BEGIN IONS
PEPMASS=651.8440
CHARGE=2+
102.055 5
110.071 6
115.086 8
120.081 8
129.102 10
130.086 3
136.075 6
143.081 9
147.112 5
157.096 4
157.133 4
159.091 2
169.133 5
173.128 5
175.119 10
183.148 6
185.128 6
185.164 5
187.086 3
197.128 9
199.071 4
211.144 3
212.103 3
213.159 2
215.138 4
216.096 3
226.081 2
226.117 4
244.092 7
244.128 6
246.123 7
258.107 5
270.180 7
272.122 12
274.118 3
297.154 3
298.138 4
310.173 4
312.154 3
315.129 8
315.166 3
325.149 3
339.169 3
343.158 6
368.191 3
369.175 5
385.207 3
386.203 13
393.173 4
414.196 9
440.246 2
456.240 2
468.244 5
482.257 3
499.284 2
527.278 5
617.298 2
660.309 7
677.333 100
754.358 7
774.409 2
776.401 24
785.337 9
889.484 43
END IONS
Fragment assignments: 115.086 = a2; 120.081 = Imm-F; 129.102 = int GV-CO; 143.081 = b2; 157.096 = int GV; 169.133 = int VP-CO; 175.119 = y1; 185.164 = int VL-CO; 197.128 = int VP; 212.103 = int PGG; 213.159 = int VL; 244.092 = int ADG; 258.107 = b3; 270.180 = int GVL; 272.122 = int DGV; 315.129 = b4; 339.169 = y7(2+); 343.158 = int ADGV; 385.207 = int DGVL; 386.203 = a5; 414.196 = b5; 499.284 = a6; 527.278 = b6; 660.309 = y7-NH3; 677.333 = y7; 776.401 = y8; 889.484 = y9
Possible identities:
1. AADGVLVPGGFGSR | 99%
Cleavages seen: 7 of 13
Order taken from the database: P8-S13

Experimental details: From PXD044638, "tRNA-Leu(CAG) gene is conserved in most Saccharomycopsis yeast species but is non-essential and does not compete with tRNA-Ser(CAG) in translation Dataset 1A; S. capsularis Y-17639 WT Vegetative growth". This sample is of Saccharomycopsis capsularis origin. Sample details: strain: NRRL Y-17639; genotype: wild type; material: cells; medium: YPD agar; time: vegetative growth, 3 days. Digestion enzyme: trypsin. For these measurements the instrument was Q Exactive. Multiply charged fragments may be listed at their singly charged m/z, since the data were charge-deconvoluted.